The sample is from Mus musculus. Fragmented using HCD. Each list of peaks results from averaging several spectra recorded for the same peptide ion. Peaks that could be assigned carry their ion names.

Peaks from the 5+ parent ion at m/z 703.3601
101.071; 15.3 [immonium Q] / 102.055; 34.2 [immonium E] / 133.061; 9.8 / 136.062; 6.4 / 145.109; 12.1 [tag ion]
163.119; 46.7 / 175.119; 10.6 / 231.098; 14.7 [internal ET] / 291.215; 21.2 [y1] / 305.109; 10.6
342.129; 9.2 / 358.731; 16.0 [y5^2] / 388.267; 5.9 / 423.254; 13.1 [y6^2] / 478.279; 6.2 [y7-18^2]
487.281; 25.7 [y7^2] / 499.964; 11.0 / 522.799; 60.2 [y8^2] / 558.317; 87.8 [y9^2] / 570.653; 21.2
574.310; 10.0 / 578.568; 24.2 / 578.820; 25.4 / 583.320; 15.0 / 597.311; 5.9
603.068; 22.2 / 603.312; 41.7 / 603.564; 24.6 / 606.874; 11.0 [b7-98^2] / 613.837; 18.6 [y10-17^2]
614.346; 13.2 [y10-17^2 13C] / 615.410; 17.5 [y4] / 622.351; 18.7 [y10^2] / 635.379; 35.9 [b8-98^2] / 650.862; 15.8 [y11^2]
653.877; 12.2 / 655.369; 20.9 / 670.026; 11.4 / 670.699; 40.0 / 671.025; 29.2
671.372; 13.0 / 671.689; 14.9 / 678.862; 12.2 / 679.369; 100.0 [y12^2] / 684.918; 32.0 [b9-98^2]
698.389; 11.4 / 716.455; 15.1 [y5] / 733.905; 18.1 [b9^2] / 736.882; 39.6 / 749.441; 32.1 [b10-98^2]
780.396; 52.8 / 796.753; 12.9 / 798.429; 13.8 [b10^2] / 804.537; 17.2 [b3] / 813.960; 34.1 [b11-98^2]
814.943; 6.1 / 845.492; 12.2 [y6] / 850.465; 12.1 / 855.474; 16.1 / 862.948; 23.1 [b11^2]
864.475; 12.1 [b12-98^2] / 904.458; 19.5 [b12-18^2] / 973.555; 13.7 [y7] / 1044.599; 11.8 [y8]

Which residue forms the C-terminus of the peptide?
The residue is lysine (K).

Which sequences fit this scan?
{"[iTRAQ4plex]-DK[iTRAQ4plex]K[iTRAQ4plex]PS[Phospho]LEGVEETESNGGQAAQETPARK[iTRAQ4plex]": "high"}

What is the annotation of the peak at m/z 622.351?
Peak at m/z 622.351, assigned y10^2: the last 10 residues (QAAQETPARK), charge 2+.

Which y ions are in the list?
y1, y4, y5, y6, y7, y8, y9, y10, y11 and y12.

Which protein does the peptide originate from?
Unconventional myosin-IXb (Myo9b, Q9QY06), residues 1392 to 1418.